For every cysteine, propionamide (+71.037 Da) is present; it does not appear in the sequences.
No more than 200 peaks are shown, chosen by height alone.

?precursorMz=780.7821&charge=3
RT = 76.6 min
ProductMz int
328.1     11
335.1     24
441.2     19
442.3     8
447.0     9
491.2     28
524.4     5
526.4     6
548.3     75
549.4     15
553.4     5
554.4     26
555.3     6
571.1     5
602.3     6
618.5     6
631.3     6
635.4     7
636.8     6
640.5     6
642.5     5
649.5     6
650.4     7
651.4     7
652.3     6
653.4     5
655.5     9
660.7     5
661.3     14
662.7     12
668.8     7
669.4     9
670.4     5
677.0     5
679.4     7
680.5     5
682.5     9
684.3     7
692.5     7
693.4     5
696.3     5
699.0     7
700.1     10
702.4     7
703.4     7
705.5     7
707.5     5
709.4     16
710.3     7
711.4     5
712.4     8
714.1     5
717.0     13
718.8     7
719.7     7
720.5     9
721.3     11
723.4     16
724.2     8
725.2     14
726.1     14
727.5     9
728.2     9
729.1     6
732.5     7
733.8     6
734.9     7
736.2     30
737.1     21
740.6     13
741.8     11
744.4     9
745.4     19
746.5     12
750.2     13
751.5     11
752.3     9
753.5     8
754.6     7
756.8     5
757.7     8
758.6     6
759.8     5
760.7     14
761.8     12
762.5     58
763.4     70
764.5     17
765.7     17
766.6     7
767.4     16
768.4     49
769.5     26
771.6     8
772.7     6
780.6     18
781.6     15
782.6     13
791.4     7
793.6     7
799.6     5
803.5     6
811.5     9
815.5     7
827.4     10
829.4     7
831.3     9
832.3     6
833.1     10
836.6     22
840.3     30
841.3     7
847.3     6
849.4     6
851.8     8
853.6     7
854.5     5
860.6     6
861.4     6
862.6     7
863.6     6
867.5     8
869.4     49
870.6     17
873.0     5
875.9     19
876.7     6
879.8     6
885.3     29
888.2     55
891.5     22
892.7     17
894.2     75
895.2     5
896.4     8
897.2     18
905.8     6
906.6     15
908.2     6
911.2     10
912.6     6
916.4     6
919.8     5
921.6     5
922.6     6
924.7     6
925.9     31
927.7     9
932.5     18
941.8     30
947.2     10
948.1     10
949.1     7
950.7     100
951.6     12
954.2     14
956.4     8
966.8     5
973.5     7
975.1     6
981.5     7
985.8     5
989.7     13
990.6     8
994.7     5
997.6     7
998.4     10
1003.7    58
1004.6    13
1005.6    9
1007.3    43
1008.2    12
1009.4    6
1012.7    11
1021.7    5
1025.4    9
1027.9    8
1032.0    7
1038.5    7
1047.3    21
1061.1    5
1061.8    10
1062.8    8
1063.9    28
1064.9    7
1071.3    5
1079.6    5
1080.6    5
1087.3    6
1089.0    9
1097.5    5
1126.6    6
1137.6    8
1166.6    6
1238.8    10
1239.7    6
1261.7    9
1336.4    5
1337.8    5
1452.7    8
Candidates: {"DVLLLDVTPLSLGIETLGGVSTK": "99%"}
Mods: none
Theoretical neutral mass: 2339.3199 Da
Explained intensity: 40%
Bond coverage: 16 of 22
Identified fragments: 335.1 y3 +STK, 491.2 y5 +GV, 548.3 y6 +G, 661.3 y7 +L, 762.5 y8 +T, 891.5 y9 +E, 1261.7 y13, 736.2 y15 2+ +PL, 836.6 y17 2+ +VT, 894.2 y18 2+ +D, 950.7 y19 2+ +L, 1007.3 y20 2+ +L, 328.1 b3 +DVL, 441.2 b4 +L, 554.4 b5 +L, 768.4 b7 +DV, 869.4 b8 +T, 1079.6 b10 +PL, 1166.6 b11 +S, 897.2 b17 2+, 925.9 b18 2+ +G, 954.2 b19 2+ +G, 1003.7 b20 2+ +V, 1047.3 b21 2+ +S, 744.4 y8-H2O, 745.4 y8-NH3, 651.4 b6-H2O, 888.2 b17-H2O 2+, 442.3 b4 isotope, 549.4 y6 isotope, 555.3 b5 isotope, 746.5 y8-NH3 isotope, 769.5 b7 isotope, 870.6 b8 isotope

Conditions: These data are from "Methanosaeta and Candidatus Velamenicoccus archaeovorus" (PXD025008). Conditions of this sample: run type: fraction series; organism: Methanosaeta and Candidatus Velamenicoccus archaeovorus (enrichment culture); material: cells; medium: methanogenic medium with limonene as carbon source; fraction: gel slice 01. Digestion: trypsin. Fragmentation was carried out by CID, with LTQ Orbitrap Velos as the instrument. Fragments were measured at unit resolution, so match them within 0.5 m/z.